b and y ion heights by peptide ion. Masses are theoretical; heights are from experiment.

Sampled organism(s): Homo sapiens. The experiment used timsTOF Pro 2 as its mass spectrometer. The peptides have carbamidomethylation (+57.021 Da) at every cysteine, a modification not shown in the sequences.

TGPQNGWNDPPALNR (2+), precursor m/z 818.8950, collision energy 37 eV
(289.1619; 48) <y2>;(384.1878; 57) <b4>;(402.2459; 38) <y3>;(473.2831; 49) <y4>;(498.2307; 61) <b5>;(570.3358; 40) <y5>;(667.3886; 100) <y6>;(741.3315; 57) <b7>
(782.4155; 17) <y7>;(855.3744; 51) <b8>;(896.4584; 9) <y8>;(970.4013; 78) <b9>;(1139.5592; 34) <y10>;(1253.6022; 16) <y11>;(1348.6281; 47) <b13>

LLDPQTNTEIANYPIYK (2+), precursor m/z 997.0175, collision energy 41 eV
(342.2024; 45) <b3>;(520.3130; 58) <y4>;(567.3137; 35) <b5>;(668.3614; 74) <b6>;(683.3763; 64) <y5>;(782.4043; 36) <b7>;(797.4192; 56) <y6>;(868.4564; 41) <y7>
(883.4520; 94) <b8>;(981.5404; 92) <y8>;(1110.5830; 65) <y9>;(1125.5786; 47) <b10>;(1196.6157; 100) <b11>;(1211.6306; 44) <y10>;(1310.6587; 36) <b12>;(1325.6736; 51) <y11>
(1426.7213; 62) <y12>;(1473.7220; 35) <b13>

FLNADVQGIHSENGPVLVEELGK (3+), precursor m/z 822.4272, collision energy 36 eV
(261.1598; 100) <b2>;(375.2027; 58) <b3>;(561.2667; 75) <b5>;(575.3035; 63) <y5>;(674.3719; 66) <y6>;(787.4560; 33) <y7>;(839.4440; 53) <y16^2>;(896.4548; 14) <b17^2>
(903.4733; 67) <y17^2>;(953.0074; 70) <y18^2>;(1010.5104; 66) <b19^2>;(1010.5209; 41) <y19^2>;(1046.0394; 70) <y20^2>;(1095.5582; 55) <b10>;(1103.0609; 92) <y21^2>;(1154.6416; 22) <y11>
(1159.6030; 67) <y22^2>;(1370.7162; 21) <y13>

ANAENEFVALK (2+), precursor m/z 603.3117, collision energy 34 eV
(260.1969; 45) <y2>;(331.2340; 72) <y3>;(430.3024; 28) <y4>;(577.3708; 36) <y5>;(629.2526; 34) <b6>;(706.4134; 42) <y6>;(820.4564; 100) <y7>;(946.4265; 38) <b9>
(949.4989; 49) <y8>;(1020.5360; 66) <y9>

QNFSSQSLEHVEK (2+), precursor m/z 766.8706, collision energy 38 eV
(375.2238; 76) <y3>;(390.1772; 49) <b3>;(477.2092; 43) <b4>;(512.2827; 100) <y4>;(564.2413; 54) <b5>;(641.3253; 31) <y5>;(754.4094; 75) <y6>;(841.4414; 66) <y7>
(969.5000; 17) <y8>;(1021.4585; 20) <b9>;(1056.5320; 42) <y9>;(1143.5641; 62) <y10>;(1158.5175; 45) <b10>;(1290.6324; 58) <y11>

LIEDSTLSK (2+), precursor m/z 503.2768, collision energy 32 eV
(227.1754; 55) <b2>;(347.2289; 79) <y3>;(448.2766; 48) <y4>;(535.3086; 91) <y5>;(650.3356; 78) <y6>;(779.3781; 100) <y7>;(892.4622; 48) <y8>